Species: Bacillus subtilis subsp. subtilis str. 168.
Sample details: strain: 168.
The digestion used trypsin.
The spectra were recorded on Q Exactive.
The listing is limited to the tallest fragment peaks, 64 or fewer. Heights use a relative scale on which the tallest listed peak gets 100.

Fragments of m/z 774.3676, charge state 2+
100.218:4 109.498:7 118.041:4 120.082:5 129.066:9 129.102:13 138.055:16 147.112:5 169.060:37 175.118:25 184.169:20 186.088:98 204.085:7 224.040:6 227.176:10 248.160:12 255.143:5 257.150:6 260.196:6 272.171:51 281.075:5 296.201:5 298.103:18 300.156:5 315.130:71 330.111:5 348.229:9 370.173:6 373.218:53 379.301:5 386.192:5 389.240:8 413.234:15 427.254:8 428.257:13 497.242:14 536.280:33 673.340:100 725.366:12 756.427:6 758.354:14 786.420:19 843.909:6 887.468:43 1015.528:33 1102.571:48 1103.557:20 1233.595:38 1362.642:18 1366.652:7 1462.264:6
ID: GQEMSQTIHYTPR [very high, 99%]
Formula: C65H102N20O22S
Intensity explained: 69%
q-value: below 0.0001
Protein's organism: Bacillus subtilis
Observed mass: 1546.721 Da
Ion assignments:
175.118 y1
272.171 y2
373.218 y3
536.280 y4
673.340 y5
786.420 y6
887.468 y7
1015.528 y8
1102.571 y9
1233.595 y10
1362.642 y11
186.088 b2
315.130 b3
255.143 y2-NH3
169.060 b2-NH3
298.103 b3-NH3